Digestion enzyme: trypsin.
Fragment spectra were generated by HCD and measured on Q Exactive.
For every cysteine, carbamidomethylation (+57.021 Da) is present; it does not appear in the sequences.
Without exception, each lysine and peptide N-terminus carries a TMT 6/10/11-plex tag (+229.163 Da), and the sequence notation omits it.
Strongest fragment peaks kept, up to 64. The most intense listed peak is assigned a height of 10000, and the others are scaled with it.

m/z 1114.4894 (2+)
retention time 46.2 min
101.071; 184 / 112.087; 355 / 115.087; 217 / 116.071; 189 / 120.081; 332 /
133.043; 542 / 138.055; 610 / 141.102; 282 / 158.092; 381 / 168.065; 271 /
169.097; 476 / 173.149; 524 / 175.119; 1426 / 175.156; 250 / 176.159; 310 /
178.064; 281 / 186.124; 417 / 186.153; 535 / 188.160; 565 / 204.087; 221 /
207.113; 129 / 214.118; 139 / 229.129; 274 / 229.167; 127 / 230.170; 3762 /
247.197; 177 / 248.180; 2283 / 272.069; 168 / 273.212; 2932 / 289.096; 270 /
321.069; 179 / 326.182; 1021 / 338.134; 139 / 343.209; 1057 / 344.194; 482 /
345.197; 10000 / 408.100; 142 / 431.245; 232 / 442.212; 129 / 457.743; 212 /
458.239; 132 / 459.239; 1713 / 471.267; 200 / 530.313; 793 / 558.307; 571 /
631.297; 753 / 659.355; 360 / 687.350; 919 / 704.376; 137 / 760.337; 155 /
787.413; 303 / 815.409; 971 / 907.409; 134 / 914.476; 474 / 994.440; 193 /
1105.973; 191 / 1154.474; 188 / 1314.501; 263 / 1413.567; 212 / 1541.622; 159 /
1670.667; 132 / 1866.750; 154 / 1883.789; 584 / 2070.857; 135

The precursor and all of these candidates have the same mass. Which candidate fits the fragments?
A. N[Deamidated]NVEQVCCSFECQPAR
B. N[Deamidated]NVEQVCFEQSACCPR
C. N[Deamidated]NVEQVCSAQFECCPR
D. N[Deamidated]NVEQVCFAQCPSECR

A

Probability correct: 99%
Assignments: {"Q immonium": 101.071, "R-NH3 immonium": 112.087, "F immonium": 120.081, "C(cam) immonium": 133.043, "int. PA-CO": 141.102, "y1-NH3+": 158.092, "int. PA": 169.097, "y1+": 175.119, "int. NV-CO": 186.124, "int. NV": 214.118, "y2-NH3+": 229.129, "intact tag": 230.170, "int. CQ": 289.096, "int. CC": 321.069, "y3-NH3+": 326.182, "y3+": 343.209, "b1+": 345.197, "int. CCS": 408.100, "a2+": 431.245, "b2-NH3+": 442.212, "b2+": 459.239, "y4+": 471.267, "a3+": 530.313, "b3+": 558.307, "y5+": 631.297, "a4+": 659.355, "b4+": 687.350, "y6+": 760.337, "a5+": 787.413, "b5+": 815.409, "y7+": 907.409, "b6+": 914.476, "y8+": 994.440, "parent-NH3++": 1105.973, "y9+": 1154.474, "y10+": 1314.501, "y11+": 1413.567, "y12+": 1541.622, "y13+": 1670.667, "y15-NH3+": 1866.750, "y15+": 1883.789}